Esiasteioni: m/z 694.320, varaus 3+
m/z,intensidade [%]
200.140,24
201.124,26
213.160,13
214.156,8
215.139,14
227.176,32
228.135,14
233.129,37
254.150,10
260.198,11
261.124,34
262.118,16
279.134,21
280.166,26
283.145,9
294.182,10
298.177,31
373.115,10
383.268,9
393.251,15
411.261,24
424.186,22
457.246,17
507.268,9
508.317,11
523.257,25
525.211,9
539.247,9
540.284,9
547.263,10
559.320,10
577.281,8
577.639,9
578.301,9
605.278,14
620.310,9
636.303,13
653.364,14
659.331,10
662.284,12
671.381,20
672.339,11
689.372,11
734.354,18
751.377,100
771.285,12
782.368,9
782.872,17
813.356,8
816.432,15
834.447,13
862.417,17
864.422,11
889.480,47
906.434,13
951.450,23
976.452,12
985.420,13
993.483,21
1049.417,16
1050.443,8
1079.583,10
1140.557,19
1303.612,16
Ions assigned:
mz,ion
507.268,y(4)
636.303,y(5) +E
864.422,y(7) +DI
951.450,y(8) +S
659.331,b(6)
201.124,a(2)
Proposed peptide: LN[+0.9840]LSTEPC[+57.0215]DVSDIEC[+57.0215]ISK
Confidence: 55%
Other contenders: none of these [45%]
Measured neutral mass: 2079.938 Da

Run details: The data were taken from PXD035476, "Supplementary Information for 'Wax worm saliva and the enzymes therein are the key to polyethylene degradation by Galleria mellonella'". This sample is of Galleria mellonella origin. Experimental condition: material: saliva; time: larva; medium: beeswax. Enzyme: trypsin. Instrument: Q Exactive HF.